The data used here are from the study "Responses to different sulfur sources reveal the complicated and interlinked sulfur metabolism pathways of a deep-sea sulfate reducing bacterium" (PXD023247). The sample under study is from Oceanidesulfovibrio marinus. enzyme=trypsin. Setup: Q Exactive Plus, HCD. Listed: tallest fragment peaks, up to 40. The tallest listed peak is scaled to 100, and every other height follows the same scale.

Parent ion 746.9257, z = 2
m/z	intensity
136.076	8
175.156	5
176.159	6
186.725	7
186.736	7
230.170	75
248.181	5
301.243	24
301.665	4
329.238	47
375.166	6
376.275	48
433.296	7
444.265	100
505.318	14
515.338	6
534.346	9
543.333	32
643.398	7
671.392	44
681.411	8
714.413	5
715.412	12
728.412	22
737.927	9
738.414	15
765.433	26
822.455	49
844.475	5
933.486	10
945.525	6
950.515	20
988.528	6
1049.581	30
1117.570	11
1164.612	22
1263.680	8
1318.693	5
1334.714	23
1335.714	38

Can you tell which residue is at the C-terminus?
Residue: lysine (K).

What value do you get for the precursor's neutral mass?
The m/z less the proton mass (1.00728), all multiplied by 2, is 1491.837 Da.

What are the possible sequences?
- [TMT6plex]-VDVQGPYEK[TMT6plex] (0.99)

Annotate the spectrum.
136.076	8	immonium Y
175.156	5	?
176.159	6	?
186.725	7	?
186.736	7	?
230.170	75	cleaved tag
248.181	5	?
301.243	24	a1
301.665	4	?
329.238	47	b1
375.166	6	?
376.275	48	y1
433.296	7	?
444.265	100	b2
505.318	14	y2
515.338	6	a3
534.346	9	?
543.333	32	b3
643.398	7	a4
671.392	44	b4
681.411	8	?
714.413	5	?
715.412	12	?
728.412	22	b5
737.927	9	?
738.414	15	prec-NH3^2
765.433	26	y4
822.455	49	y5
844.475	5	?
933.486	10	y6-NH3
945.525	6	?
950.515	20	y6
988.528	6	b7
1049.581	30	y7
1117.570	11	b8
1164.612	22	y8
1263.680	8	?
1318.693	5	?
1334.714	23	?
1335.714	38	?

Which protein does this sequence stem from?
Uncharacterized protein (DQK91_21755, A0A6P1ZDK0), residues 67 to 75.

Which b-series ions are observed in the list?
b1, b2, b3, b4, b5, b7 and b8.

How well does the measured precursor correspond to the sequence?
Computed m/z 746.9242, giving +2.0 ppm error.